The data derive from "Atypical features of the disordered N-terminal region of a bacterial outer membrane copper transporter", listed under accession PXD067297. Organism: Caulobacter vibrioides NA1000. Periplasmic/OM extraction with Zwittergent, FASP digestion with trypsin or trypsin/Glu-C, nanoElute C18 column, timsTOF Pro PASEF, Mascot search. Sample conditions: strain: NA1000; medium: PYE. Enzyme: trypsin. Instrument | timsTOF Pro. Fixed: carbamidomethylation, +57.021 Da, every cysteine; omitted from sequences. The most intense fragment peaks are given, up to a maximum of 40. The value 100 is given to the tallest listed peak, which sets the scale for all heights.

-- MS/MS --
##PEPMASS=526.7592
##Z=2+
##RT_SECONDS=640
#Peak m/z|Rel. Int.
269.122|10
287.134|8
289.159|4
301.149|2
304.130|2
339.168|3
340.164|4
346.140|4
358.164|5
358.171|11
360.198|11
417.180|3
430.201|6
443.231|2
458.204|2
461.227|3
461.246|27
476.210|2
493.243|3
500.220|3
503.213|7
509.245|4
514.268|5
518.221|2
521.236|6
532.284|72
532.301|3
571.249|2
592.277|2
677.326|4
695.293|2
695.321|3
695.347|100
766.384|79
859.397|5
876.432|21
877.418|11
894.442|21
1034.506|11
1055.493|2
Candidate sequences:
1. GTQAYATAGGR (0.99)
Monoisotopic mass: 1051.5047 Da; Intensity explained: 84%; Backbone bonds with an ion: 7 of 10; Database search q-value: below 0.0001; From protein: Phenylalanine-4-hydroxylase (phhA, Q9A7V7); Location: 277-287; Organism: Caulobacter vibrioides; Order not shown by the fragments: G1-T2, G9-R11
Fragment matches: 289.16 is y3 +GGR | 360.20 is y4 +A | 461.25 is y5 +T | 532.28 is y6 +A | 695.35 is y7 +Y | 766.38 is y8 +A | 894.44 is y9 +Q | 287.13 is b3 +GTQ | 358.17 is b4 +A | 521.24 is b5 +Y | 592.28 is b6 +A | 443.23 is y5-H2O | 514.27 is y6-H2O | 339.17 is y7-H2O++ | 876.43 is y9-H2O | 877.42 is y9-NH3 | 269.12 is b3-H2O | 340.16 is b4-H2O | 493.24 is a5 | 301.15 is int(TQA)